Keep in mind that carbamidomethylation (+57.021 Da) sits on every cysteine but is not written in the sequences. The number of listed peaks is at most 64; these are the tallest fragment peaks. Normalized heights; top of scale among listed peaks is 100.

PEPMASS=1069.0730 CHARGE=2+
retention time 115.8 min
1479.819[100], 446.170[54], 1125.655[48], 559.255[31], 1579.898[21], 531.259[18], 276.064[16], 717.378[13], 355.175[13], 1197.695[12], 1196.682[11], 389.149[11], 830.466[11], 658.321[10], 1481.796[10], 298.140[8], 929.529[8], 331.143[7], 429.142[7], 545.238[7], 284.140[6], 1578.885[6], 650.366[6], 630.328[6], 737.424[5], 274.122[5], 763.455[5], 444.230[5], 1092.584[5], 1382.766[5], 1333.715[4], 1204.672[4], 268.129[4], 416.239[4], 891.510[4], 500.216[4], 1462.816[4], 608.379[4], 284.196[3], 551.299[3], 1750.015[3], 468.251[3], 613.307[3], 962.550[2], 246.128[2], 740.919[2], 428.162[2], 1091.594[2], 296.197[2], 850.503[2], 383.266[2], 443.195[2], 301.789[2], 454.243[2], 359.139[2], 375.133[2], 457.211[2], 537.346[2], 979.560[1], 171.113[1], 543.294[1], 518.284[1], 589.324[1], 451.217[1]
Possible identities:
* DCLGIVPWAPVVLGAAELEK, high
PTMs: only the fixed ones
Formula: C98H157N23O28S
Precursor error: +1.2 ppm
Cleavages seen: 13 of 19
Protein match: Amidohydrolase-related domain-containing protein (SMACR_03114, A0A8S9A0P8)
Precursor neutral mass: 2136.131 Da
Fragment annotation:
- int LG, 171.11
- int CL-CO, 246.13
- int CL, 274.12
- b2, 276.06
- int PW, 284.14
- int LGI, 284.20
- int PVV, 296.20
- int CLG, 331.14
- int PWA, 355.18
- int LGIV, 383.27
- b3, 389.15
- b4-H2O, 428.16
- int CLGI, 444.23
- b4, 446.17
- int VPWA, 454.24
- y4, 518.28
- a5, 531.26
- int PWAPV, 551.30
- b5, 559.26
- y5, 589.32
- a6, 630.33
- int PWAPVV, 650.37
- b6, 658.32
- y7, 717.38
- y8, 830.47
- y9, 929.53
- y11, 1125.66
- y12, 1196.68
- y12 isotope, 1197.70
- y13, 1382.77
- y14, 1479.82
- y15, 1578.89

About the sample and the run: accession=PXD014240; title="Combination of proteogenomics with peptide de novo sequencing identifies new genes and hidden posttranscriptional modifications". The biological source of the sample is Sordaria macrospora. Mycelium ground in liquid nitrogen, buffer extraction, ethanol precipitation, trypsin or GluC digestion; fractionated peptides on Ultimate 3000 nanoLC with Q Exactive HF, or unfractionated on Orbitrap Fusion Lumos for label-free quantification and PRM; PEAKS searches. Sample conditions: strain: R19027 (wild type); genotype: wild type; genome: PRJNA391581; material: mycelium; time: 7 days; medium: BMM liquid medium; method: trypsin digestion, pH 8. Protein cleavage by trypsin.